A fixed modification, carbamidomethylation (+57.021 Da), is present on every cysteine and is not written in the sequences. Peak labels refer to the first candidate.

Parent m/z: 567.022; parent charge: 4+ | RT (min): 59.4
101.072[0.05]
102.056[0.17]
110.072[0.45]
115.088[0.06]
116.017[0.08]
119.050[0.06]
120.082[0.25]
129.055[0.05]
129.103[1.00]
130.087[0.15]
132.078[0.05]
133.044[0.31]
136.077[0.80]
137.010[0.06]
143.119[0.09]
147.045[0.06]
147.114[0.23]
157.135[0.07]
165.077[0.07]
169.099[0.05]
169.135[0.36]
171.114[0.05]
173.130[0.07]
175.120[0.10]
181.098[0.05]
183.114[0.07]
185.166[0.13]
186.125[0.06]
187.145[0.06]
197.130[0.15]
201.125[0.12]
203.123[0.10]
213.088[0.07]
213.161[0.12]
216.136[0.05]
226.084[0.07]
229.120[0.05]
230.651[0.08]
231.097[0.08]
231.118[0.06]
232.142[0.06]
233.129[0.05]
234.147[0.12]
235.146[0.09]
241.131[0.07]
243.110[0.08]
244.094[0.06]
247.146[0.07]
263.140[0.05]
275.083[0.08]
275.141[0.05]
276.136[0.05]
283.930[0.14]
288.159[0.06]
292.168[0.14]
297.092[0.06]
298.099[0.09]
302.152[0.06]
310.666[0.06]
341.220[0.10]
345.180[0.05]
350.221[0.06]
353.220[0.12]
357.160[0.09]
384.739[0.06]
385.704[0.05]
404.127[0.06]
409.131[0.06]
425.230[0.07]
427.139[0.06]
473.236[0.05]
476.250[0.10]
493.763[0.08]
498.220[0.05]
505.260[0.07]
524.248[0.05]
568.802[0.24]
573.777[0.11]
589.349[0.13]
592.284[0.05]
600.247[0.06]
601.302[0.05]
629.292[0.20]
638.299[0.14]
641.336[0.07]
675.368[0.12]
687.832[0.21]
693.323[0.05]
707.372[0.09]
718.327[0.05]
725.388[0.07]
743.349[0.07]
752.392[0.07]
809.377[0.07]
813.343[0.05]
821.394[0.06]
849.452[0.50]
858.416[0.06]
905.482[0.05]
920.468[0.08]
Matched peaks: {"y1": 147.114, "y2": 234.147, "y4": 476.250, "y7": 849.452, "y7^2": 425.230, "y8^2": 493.763, "y9^2": 573.777, "y10^2": 638.299, "y11^2": 687.832, "y13^2": 809.377, "b2": 292.168, "y1-18": 129.103, "y1-17": 130.087, "y2-18": 216.136, "y3-17": 345.180, "y10-18^2": 629.292, "y12-17^2": 743.349, "b2-17": 275.141, "PVC internal": 357.160, "CN(deam)Q internal": 404.127, "PVCN(deam)Q internal": 600.247, "imm Q": 101.072, "imm E": 102.056, "imm H": 110.072, "imm C(cam)": 133.044, "imm Y": 136.077}
Peptide matches:
* YKPVCN(deam)QVECHPYLNQSK	uncertain
* YKPVCNQ(deam)VECHPYLNQSK	uncertain
The fragments leave the site open.
Protein's organism: Homo sapiens
Observed mass: 2264.059 Da

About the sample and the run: Sample source (organism): Homo sapiens. The digestion used trypsin. Peptides were fragmented with HCD.